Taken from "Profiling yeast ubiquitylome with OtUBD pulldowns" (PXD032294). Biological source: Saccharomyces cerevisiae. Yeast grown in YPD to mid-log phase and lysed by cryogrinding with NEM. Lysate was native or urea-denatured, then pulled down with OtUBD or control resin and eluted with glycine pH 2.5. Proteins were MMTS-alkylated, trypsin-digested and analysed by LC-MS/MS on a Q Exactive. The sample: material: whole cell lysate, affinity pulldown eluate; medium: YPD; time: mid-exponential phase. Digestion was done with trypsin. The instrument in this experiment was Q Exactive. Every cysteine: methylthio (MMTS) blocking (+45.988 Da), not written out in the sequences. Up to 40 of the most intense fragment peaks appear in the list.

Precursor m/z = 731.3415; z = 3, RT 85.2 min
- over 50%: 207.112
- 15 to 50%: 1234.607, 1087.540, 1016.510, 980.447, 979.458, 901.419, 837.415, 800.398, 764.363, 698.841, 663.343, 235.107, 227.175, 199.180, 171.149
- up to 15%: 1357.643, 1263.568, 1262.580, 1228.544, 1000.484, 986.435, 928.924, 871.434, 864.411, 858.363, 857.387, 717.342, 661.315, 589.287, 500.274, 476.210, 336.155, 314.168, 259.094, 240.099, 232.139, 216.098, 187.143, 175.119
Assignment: SFTEEEIKELENSRHEQS (confidence 90%)
Molecular formula: C91H142N26O37; Calculated monoisotopic mass: 2191.0029 Da; Precursor mass error: -0.1 ppm; Share of listed intensity explained: 34%; Protein's organism: Saccharomyces cerevisiae; Measured neutral mass: 2191.003 Da
Peak labels:
857.39 y(7)+
986.44 y(8)+
1228.54 y(10)+
864.41 y(14)++
928.92 y(15)++
979.46 y(16)++
235.11 b(2)+
336.16 b(3)+
216.10 y(2)-H2O+
207.11 a(2)+
500.27 int EEIK